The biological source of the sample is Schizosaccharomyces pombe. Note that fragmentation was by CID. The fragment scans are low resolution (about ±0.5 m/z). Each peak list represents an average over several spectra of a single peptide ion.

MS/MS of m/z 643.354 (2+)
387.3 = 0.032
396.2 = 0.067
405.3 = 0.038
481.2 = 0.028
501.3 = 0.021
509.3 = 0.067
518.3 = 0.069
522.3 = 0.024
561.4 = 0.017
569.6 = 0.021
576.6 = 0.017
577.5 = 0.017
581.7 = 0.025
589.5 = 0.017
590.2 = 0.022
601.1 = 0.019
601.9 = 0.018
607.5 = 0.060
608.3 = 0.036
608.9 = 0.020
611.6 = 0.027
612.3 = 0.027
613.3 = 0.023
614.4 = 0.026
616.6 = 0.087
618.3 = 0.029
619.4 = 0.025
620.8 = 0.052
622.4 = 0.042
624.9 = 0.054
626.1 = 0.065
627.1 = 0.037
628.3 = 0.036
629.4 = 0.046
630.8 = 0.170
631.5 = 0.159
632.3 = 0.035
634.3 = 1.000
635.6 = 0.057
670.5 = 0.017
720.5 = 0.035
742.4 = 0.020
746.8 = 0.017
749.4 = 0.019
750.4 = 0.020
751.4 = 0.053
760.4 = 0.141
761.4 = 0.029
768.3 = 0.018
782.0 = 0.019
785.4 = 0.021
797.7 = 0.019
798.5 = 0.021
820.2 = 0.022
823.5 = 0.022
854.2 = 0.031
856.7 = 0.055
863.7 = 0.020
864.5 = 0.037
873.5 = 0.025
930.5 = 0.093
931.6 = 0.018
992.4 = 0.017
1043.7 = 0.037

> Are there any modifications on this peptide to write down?
Negative.

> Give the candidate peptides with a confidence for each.
QNLGLEIIEEK - 99%

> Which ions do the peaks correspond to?
y3 405.3 | y4 518.3 | y5 631.5 | y6 760.4 | y7 873.5 | y8 930.5 | y9 1043.7 | y3-H2O 387.3 | y4-NH3 501.3 | y5-NH3 614.4 | y6-H2O 742.4 | b4-NH3 396.2 | b5-NH3 509.3 | b7-H2O 750.4 | b7-NH3 751.4 | b8-NH3 864.5 | prec-H2O++ 634.3 | y6 13C 761.4 | y8 13C 931.6

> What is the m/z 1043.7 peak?
The ion y9 gives the peak at m/z 1043.7; it corresponds to the last 9 residues (LGLEIIEEK), charge 1+.

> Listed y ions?
y3, y4, y5, y6, y7, y8 and y9.